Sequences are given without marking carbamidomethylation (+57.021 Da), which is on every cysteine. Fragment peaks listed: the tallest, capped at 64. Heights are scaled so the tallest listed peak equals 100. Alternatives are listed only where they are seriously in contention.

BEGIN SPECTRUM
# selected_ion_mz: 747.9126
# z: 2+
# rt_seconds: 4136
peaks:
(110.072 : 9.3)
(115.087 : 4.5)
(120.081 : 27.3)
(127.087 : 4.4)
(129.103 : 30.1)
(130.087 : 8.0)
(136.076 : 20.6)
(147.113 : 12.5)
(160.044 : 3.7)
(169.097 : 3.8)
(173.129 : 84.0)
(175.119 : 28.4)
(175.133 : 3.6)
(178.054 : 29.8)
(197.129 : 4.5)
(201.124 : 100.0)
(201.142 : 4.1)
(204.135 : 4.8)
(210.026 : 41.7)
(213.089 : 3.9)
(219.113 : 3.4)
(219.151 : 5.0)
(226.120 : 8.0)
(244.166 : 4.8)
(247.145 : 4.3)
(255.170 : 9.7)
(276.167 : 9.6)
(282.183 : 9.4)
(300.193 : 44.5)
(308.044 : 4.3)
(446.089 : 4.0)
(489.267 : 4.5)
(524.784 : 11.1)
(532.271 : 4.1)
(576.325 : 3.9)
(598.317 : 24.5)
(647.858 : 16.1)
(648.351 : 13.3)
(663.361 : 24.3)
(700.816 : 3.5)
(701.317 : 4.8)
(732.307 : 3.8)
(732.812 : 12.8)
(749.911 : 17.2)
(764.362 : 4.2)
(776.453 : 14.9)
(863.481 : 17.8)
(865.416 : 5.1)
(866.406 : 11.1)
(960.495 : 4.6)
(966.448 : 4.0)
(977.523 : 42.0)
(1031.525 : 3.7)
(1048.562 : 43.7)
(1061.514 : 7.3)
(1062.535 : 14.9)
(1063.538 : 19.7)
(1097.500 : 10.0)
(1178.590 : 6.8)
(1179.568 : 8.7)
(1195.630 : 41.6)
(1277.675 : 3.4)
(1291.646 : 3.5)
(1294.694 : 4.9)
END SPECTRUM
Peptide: SLVFANSISCIKR (confidence 99%)
Monoisotopic mass: 1493.8024 Da; Cleavages seen: 9 of 12; Neutral mass: 1493.811 Da; Order taken from the database: S1-L2, C10-K12
Labelled peaks: imm. F 120.081, a2 173.129, y1 175.119, b2 201.124, int. FA 219.113, int. VF-CO 219.151, int. VF 247.145, b3-H2O 282.183, b3 300.193, y8^2 489.267, y9^2 524.784, y4 576.325, y10^2 598.317, y11^2 647.858, y5 663.361, y6 776.453, y7 863.481, y8-NH3 960.495, y8 977.523, y9-NH3 1031.525, y9 1048.562, b10-H2O 1061.514, y10 1195.630, y11-NH3 1277.675, y11 1294.694

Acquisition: Sample: Homo sapiens. Sample conditions: treatment: SP1 motif DNA; method: label-free; reduction/alkylation: DTT and iodoacetamide. Digest: trypsin. Fragmentation: HCD.